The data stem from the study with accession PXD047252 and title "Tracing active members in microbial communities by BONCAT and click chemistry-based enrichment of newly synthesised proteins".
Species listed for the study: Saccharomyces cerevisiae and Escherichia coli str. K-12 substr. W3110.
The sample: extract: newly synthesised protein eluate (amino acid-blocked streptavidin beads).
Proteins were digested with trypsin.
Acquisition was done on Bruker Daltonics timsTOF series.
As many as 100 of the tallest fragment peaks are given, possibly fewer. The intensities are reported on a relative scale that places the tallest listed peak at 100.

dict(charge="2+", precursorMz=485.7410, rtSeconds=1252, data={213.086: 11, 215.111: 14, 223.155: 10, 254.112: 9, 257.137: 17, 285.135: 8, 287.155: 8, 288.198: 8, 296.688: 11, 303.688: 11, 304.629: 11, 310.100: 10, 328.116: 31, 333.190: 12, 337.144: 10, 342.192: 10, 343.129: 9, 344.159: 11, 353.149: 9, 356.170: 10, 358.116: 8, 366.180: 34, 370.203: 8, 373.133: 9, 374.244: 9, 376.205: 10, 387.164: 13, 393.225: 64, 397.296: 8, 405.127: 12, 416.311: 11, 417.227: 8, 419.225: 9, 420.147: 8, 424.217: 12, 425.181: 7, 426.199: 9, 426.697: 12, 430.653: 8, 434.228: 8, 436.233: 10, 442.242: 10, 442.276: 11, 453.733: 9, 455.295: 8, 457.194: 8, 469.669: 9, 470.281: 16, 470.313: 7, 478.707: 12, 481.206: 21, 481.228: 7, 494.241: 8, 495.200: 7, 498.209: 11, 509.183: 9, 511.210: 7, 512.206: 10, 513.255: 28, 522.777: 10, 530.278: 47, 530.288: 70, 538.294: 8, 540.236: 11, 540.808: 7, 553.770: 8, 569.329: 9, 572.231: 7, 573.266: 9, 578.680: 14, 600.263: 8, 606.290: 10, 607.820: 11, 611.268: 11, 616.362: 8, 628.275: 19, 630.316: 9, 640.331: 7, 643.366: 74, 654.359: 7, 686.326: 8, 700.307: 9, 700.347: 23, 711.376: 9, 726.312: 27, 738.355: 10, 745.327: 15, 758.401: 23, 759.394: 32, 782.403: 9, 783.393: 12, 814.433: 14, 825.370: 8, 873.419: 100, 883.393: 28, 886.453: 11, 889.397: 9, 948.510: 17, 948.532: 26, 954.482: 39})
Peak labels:
393.225 → y3
530.288 → y4
643.366 → y5
758.401 → y6
873.419 → y7
213.086 → b2
328.116 → b3
376.205 → y3-17
513.255 → y4-17
310.100 → b3-18
356.170 → internal HFA
366.180 → internal DIH
481.206 → internal DDIH
Leading candidate: PDDIHFAR
Estimated confidence: 98%
PTMs: none
Calculated mass: 969.4668 Da
Precursor error: +0.6 ppm
Intensity explained: 33%
Cleavages seen: 5 of 7
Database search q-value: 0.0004
Species: Escherichia coli
Residues the ladder does not order: F6-R8